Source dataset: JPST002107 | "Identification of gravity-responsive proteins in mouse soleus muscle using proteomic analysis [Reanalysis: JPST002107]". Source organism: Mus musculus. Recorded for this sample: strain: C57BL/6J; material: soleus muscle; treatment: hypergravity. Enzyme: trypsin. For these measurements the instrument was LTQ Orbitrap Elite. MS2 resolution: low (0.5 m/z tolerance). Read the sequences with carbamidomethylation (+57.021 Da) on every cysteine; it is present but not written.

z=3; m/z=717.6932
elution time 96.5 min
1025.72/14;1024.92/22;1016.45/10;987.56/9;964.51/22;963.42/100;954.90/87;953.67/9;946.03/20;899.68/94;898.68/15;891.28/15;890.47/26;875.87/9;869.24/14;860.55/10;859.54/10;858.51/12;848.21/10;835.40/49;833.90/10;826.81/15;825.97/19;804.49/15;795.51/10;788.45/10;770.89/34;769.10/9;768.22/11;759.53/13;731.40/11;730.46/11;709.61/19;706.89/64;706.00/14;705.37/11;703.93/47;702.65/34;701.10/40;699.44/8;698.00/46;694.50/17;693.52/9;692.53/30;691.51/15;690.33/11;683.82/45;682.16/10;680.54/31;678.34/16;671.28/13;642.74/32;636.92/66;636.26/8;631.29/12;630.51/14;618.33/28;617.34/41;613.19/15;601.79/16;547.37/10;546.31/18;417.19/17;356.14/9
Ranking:
- NLQQEISDLTEQIAEGGKR with a sodium ion in place of a proton (+21.982 Da); the site is not settled 0.90
Measured neutral mass: 2150.058 Da
Fragment annotation: 835.40 (b7); 617.34 (y6); 702.65 (y13(2+)); 546.31 (y5); 417.19 (y4); 898.68 (y16(2+)); 858.51 (y8); 768.22 (b13(2+)); 730.46 (y7); 356.14 (b3); 987.56 (y9)